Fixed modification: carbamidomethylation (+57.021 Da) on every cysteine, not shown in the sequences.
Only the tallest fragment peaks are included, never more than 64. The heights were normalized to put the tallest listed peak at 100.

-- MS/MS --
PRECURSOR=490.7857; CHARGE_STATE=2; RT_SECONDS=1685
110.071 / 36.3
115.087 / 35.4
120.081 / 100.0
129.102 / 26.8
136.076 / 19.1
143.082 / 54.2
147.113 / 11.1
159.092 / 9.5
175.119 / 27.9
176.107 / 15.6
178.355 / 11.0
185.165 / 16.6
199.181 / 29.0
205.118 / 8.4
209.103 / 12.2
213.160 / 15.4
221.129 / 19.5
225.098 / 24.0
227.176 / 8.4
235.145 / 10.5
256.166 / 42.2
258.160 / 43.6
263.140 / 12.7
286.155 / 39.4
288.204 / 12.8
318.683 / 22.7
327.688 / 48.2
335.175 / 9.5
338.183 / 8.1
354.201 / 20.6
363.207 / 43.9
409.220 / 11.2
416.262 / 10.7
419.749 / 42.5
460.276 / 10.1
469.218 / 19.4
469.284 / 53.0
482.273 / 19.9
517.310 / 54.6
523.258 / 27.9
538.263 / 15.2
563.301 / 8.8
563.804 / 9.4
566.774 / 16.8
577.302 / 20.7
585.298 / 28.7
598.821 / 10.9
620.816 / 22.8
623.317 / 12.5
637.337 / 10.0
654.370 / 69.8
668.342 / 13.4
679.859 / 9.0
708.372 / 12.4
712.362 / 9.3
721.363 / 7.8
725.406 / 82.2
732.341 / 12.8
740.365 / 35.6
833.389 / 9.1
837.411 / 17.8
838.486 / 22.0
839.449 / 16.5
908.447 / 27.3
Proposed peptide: [+43.0058]-VLAHTQIR
Confidence: fairly confident
Not ruled out: none close
Modified residues: carbamylation on the N-terminus; Backbone bonds with an ion: 7 of 7
Fragment matches: immonium H (110.071), a1 (115.087), b1 (143.082), y1 (175.119), int(AH) (209.103), b2 (256.166), y2 (288.204), y5-H2O++ (318.683), y5++ (327.688), b6-H2O++ (338.183), y6-H2O++ (354.201), y6++ (363.207), y3 (416.262), y7++ (419.749), p-NH3++ (482.273), y4 (517.310), y5-NH3 (637.337), y5 (654.370), y6 (725.406), y7 (838.486)

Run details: organism=Arabidopsis thaliana. Sample details: material: whole seedlings; time: 11 days old. The enzyme used for digestion was trypsin. Note that the data were acquired on Orbitrap Fusion Lumos with HCD fragmentation.